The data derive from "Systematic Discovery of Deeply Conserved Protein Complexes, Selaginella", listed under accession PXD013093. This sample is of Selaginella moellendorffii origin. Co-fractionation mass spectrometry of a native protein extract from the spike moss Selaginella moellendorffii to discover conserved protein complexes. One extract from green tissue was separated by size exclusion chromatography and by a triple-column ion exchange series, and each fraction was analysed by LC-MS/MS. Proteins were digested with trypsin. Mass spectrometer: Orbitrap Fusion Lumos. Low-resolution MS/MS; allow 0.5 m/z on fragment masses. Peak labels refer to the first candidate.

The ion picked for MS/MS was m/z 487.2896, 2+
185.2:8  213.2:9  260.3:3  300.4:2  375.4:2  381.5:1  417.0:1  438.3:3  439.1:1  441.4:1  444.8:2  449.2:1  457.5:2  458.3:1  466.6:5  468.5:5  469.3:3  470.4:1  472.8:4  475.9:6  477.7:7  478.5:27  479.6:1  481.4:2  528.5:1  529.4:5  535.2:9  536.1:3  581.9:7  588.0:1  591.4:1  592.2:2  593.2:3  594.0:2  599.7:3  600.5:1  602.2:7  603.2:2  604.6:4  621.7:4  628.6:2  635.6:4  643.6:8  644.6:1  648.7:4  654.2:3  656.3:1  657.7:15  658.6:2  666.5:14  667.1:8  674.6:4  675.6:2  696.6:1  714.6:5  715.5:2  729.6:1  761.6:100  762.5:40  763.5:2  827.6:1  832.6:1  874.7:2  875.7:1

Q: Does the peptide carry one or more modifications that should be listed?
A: No, nothing to report.

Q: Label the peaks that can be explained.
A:
  761.6 y6
  762.5 y6 M+1
  478.5 precursor-H2O++
  213.2 b2
  185.2 a2
  468.5 b4-H2O
  714.6 b6
  674.6 y5
  260.3 y2
  874.7 y7
  715.5 b6 M+1
  675.6 y5 M+1
  875.7 y7 M+1

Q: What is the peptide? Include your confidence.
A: VISWLDLK
Assignment confidence: 99%
Runners-up: none in contention